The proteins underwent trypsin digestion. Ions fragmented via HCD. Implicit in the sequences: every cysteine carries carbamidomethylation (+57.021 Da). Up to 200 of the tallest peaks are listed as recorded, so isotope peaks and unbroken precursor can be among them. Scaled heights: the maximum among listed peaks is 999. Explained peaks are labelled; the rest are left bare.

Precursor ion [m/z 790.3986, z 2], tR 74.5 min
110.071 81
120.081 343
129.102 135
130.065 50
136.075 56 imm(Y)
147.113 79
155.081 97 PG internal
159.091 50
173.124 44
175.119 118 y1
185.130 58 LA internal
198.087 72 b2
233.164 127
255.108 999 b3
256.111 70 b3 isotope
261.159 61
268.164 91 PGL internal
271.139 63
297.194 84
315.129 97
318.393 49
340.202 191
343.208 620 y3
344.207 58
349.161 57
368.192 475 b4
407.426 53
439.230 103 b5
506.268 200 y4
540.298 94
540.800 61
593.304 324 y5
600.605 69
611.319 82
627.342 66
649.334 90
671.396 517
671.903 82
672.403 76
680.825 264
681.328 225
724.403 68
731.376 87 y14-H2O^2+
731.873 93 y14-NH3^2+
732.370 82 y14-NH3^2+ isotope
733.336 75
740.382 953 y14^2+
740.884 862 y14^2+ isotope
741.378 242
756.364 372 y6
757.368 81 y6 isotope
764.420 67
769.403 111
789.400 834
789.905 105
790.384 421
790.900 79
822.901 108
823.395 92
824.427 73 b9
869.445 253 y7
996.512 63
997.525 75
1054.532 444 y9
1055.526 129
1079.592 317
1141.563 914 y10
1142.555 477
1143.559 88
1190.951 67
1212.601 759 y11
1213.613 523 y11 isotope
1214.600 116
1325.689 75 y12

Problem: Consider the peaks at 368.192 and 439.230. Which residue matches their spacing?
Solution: The separation is 71.038, consistent with alanine (A) at residue mass 71.037.

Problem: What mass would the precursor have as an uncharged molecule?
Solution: With 1.00728 as the proton mass, (m/z − 1.00728) × 2 = 1578.783 Da.

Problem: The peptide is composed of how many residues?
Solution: 15 amino acid residues.

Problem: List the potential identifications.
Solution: [+43.0058]-GPGLASGQLYSYPAR
Match probability: 0.99
Next best: none